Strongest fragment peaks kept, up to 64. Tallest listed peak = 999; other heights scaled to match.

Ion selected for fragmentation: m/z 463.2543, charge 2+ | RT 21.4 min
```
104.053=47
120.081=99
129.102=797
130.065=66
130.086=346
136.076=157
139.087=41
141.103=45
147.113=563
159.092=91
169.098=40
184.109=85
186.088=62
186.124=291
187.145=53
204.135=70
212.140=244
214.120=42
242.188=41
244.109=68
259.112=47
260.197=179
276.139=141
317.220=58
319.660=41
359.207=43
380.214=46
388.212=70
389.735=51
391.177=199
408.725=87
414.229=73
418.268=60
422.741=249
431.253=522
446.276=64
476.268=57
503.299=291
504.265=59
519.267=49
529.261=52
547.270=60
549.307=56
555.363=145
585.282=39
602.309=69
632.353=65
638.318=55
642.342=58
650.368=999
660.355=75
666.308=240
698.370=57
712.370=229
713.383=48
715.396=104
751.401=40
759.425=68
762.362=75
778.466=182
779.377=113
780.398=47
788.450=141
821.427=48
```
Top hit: M[+15.9949]KFGWIK, very high, 99%
PTMs: oxidation on M1
Molecular formula: C45H68N10O9S
Calculated mass: 924.4891 Da
Explained intensity: 65%
Bonds covered: 6 of 6
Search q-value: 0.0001
Organism: Methanococcus maripaludis
Observed mass: 924.494 Da
Residues whose order the peaks leave open: none
Assigned peaks: imm. M 104.05, imm. F 120.08, y1-H2O 129.10, y1-NH3 130.09, y1 147.11, imm. W 159.09, b2-CH4SO 212.14, y2-H2O 242.19, int. GW 244.11, b2-NH3 259.11, y2 260.20, b2 276.14, b3-CH4SO 359.21, y6++ 389.74, int. FGW 391.18, p-CH4SO++ 431.25, y3 446.28, y4 503.30, int. FGWI 504.27, b5-CH4SO 602.31, a5 638.32, y5 650.37, b5 666.31, b6-CH4SO 715.40, b6-NH3 762.36, y6 778.47

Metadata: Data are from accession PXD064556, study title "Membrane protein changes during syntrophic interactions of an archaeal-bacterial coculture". Species in the dataset: Nitratidesulfovibrio vulgaris str. Hildenborough and Methanococcus maripaludis S2. Sample conditions: treatment: monoculture; material: whole cells; medium: CCMA medium, anaerobic, 37 °C; time: stationary phase. Peptides were generated by digestion with trypsin. Instrument and fragmentation method: Orbitrap Exploris 480, HCD.